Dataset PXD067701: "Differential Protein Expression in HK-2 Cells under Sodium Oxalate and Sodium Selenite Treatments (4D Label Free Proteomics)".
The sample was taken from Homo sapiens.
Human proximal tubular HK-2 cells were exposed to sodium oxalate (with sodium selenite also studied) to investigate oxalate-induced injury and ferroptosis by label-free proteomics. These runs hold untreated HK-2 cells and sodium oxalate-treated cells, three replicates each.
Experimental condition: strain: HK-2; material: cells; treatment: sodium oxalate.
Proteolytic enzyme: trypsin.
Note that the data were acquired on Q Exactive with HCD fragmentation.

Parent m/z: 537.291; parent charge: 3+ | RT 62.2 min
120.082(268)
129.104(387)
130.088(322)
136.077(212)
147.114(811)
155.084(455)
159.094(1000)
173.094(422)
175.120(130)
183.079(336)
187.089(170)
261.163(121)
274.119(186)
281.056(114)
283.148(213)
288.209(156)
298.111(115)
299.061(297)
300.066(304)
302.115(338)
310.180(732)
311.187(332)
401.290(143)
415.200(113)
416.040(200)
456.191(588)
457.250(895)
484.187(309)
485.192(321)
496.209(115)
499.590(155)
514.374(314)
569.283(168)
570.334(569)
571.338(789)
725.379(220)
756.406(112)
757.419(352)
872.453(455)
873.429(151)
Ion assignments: Imm-F 120.082, y6 725.379, y4 569.283, y13^3+ 499.590, y1 175.120, y3-NH3 415.200
Peptide call: LPEALDFVGVHQER (prob. 0.55)
Neutral mass: 1608.851 Da